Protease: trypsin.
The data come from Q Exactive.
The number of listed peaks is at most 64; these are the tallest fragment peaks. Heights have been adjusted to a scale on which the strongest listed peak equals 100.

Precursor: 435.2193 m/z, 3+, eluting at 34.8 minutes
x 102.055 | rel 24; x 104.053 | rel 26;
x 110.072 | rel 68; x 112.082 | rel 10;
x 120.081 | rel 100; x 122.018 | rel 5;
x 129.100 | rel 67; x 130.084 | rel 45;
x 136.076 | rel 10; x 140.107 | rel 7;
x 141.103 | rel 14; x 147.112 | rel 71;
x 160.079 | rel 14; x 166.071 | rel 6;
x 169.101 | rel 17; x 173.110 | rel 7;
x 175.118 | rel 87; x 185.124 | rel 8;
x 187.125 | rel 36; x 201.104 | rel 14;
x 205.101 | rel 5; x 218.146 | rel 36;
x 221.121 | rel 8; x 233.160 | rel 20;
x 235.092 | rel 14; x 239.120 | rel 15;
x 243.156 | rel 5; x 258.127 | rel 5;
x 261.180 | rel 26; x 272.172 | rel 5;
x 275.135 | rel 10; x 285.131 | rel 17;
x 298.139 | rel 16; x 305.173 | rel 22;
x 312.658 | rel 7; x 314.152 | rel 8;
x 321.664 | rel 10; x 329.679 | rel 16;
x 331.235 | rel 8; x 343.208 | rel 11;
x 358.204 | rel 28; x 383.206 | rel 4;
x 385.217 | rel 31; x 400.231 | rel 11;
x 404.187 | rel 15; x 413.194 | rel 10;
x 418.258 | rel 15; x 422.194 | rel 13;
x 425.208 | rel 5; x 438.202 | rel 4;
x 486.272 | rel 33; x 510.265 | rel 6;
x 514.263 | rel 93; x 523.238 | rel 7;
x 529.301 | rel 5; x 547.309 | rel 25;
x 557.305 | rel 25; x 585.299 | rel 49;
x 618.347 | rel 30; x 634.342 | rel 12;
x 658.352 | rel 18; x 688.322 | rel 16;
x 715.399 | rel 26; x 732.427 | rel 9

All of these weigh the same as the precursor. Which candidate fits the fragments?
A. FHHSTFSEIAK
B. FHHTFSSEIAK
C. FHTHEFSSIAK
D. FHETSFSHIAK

FHHTFSSEIAK, choice B. b and y ions matched in the spectrum: 7 for A, 9 for B, 7 for C and 5 for D.

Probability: 99%
Ions assigned: 102.055 imm(E) | 110.072 imm(H) | 120.081 imm(F) | 130.084 y1-NH3+ | 147.112 y1+ | 218.146 y2+ | 285.131 b2+ | 331.235 y3+ | 404.187 b3-H2O+ | 422.194 b3+ | 510.265 y9++ | 523.238 b4+ | 529.301 y5-H2O+ | 547.309 y5+ | 634.342 y6+
Probable co-eluting peptide: RVEEAPAELSAK (3+), giving 385.217 b3+ | 514.263 b4+ | 585.299 b5+ | 618.347 y6+ | 715.399 y7+